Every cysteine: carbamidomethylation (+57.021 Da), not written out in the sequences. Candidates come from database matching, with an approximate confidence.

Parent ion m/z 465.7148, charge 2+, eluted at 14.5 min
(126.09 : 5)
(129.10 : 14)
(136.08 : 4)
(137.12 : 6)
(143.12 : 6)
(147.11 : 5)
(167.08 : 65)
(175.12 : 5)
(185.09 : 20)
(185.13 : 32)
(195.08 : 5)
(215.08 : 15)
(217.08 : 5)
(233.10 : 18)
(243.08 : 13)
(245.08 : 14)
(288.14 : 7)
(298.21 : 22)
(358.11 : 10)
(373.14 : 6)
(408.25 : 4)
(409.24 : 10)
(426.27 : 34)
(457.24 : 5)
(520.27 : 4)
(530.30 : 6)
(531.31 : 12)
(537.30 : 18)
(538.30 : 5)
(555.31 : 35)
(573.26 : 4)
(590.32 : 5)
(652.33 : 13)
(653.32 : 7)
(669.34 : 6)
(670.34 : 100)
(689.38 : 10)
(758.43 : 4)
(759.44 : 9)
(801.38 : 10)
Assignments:
ion	m/z
y1+	185.13
int(DE-CO)	217.08
a2+	233.10
b2-H2O+	243.08
int(DE)	245.08
y2+	298.21
b3-H2O+	358.11
int(DEQ)	373.14
y3-NH3+	409.24
y3+	426.27
y4-H2O+	537.30
y4+	555.31
y5-H2O+	652.33
y5+	670.34
y6+	801.38
Peptide: EMDEQIR[+10.0083]
How sure: 99%
Modifications: a heavy SILAC label on R7; Molecular formula: C30[13C]6H61N7[15N]4O15S; Monoisotopic mass: 929.4152 Da; Precursor error: -0.2 ppm; Intensity explained: 59%; Cleavages seen: 6 of 6; Order taken from the database: none

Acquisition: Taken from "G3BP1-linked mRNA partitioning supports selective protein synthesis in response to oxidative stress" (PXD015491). Sample origin: Homo sapiens. The sample: strain: PC-3; material: cells; extract: streptavidin pull-down of APEX-biotinylated proteins; silac mix: light empty-vector APEX control and heavy APEX-G3BP1. Enzyme used for proteolysis: trypsin. Instrument used: Orbitrap Fusion Lumos. Fragmentation used: HCD.